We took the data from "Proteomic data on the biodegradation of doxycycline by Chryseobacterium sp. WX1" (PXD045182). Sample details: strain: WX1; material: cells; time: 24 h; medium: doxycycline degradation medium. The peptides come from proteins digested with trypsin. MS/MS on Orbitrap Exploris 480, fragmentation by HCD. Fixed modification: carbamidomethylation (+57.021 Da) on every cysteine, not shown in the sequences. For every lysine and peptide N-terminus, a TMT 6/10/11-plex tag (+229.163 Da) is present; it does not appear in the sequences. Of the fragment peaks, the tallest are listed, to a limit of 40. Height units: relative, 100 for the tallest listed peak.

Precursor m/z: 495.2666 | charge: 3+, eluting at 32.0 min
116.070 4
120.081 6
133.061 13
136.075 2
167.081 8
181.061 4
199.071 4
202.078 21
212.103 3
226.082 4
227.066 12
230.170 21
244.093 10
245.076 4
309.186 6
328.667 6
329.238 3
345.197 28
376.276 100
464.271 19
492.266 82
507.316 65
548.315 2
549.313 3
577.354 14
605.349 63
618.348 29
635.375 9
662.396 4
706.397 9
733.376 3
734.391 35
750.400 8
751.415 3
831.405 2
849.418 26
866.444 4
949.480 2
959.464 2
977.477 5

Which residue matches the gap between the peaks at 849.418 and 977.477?
Observed 128.059, residue mass 128.059, matched to glutamine (Q).

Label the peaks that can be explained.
{"376.276": "y1", "507.316": "y2", "635.375": "y3", "750.400": "y4", "345.197": "b1", "492.266": "b2", "605.349": "b3", "734.391": "b4", "849.418": "b5", "977.477": "b6", "618.348": "y3-NH3", "733.376": "y4-NH3", "831.405": "b5-H2O", "959.464": "b6-H2O", "464.271": "a2", "577.354": "a3", "706.397": "a4", "949.480": "a6", "227.066": "int. ED-H2O", "244.093": "int. DQ", "245.076": "int. ED", "120.081": "imm F", "230.170": "tag ion"}

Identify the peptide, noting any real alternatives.
DFLEDQMK
Assignment confidence: 99%